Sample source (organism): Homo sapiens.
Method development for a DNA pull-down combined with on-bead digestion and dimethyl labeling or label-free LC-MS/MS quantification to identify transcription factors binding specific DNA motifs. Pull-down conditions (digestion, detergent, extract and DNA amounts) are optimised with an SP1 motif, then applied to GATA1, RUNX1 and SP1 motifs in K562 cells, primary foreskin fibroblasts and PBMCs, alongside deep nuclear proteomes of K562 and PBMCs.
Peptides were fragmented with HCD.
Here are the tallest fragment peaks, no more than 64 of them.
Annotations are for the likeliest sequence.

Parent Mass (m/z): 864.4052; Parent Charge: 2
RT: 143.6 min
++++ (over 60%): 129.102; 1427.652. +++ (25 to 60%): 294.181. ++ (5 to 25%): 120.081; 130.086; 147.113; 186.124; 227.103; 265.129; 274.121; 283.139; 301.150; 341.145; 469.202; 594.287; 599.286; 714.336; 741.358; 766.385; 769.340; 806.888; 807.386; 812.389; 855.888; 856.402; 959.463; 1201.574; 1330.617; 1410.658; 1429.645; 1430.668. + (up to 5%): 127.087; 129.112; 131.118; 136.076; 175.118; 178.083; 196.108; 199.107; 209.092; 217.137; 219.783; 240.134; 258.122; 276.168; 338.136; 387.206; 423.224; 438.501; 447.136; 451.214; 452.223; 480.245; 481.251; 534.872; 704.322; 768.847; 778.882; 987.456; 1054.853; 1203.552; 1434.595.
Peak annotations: 147.113 y1, 294.181 y2, 423.224 y3, 480.245 y4, 594.287 y5, 741.358 y6, 812.389 y7, 959.463 y8, 1201.574 y10, 1330.617 y11, 1427.652 y12, 714.336 y12²⁺, 806.888 y14²⁺, 301.150 b3, 769.340 b7, 987.456 b9, 129.102 y1-H2O, 130.086 y1-NH3, 1410.658 y12-NH3, 283.139 b3-H2O, 855.888 parent-NH3²⁺, 186.124 internal-GK, 199.107 internal-PE-CO, 209.092 internal-PE-H2O, 227.103 internal-PE, 341.145 internal-PEN, 469.202 internal-PENQ, 120.081 F immonium
Peptide call: DGKPENQFAFNGEFK
Certainty: near certain
Modified residues: none; Theoretical neutral mass: 1726.7951 Da; Precursor error: +0.4 ppm; Matched intensity: 71%; Bonds covered: 12 of 14; Source protein: Inorganic pyrophosphatase 2, mitochondrial (PPA2, Q9H2U2); Position in protein: 245-259; Species: Homo sapiens; Measured neutral mass: 1726.796 Da; Stretches of unproven order: G2-K3, N6-Q7